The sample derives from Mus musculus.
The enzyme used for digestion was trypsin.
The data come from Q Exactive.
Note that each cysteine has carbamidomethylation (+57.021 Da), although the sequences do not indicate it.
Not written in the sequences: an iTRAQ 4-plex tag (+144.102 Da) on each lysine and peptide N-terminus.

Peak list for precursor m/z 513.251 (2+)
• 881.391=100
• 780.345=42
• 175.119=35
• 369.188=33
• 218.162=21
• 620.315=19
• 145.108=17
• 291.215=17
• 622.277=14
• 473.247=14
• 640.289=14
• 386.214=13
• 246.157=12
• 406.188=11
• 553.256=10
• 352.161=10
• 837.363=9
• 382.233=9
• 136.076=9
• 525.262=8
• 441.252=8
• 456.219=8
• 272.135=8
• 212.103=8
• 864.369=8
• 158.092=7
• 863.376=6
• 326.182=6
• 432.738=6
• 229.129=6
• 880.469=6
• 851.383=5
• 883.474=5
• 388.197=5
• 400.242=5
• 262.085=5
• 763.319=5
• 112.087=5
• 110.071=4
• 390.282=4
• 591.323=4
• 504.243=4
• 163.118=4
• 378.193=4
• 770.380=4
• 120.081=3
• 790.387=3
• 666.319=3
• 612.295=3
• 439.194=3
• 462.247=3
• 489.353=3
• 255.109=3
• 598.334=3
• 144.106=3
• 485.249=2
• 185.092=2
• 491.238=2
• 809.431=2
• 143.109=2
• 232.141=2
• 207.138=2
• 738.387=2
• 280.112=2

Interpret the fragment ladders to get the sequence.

Precursor: m/z 513.251; charge: 2+; neutral mass: 1024.487 Da.

y ions in order from the C-terminus, measured from water plus a proton (19.018):
y1 175.119: +156.101 = R
y3 386.214: +211.095 = maybe N + P; order not shown
y4 473.247: +87.033 = S
y5 620.315: +147.068 = F
y6 780.345: +160.030 = C(+57.02)
MH+ exceeds the last y ion by 245.15, corresponding to T with the terminal +144.10

b series, read from the N-terminus, starting from a proton (1.007):
b1 246.157: +245.150 = T with the terminal +144.10
b2 406.188: +160.031 = C(+57.02)
b3 553.256: +147.068 = F
b4 640.289: +87.033 = S
b6 851.383: +211.094 = maybe N + P; order not shown
MH+ minus water minus the last b ion: 156.10 = R

What the steps support is TCFS<gap 211.094>R; they leave the rest open.

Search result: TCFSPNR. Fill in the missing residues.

211.094: PN, 211.096 by calculation
Calculated mass 1024.488 Da; observed 1024.487 Da.

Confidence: 95%
Labelled peaks:
175.12,y1
386.21,y3
473.25,y4
620.32,y5
780.35,y6
246.16,b1
406.19,b2
553.26,b3
640.29,b4
851.38,b6
158.09,y1-NH3
272.14,y2-NH3
369.19,y3-NH3
456.22,y4-NH3
763.32,y6-NH3
622.28,b4-H2O
218.16,a1
378.19,a2
525.26,a3
612.30,a4
504.24,precursor-H2O^2
185.09,SP internal
212.10,PN internal
112.09,imm. R-NH3
120.08,imm. F
145.11,intact tag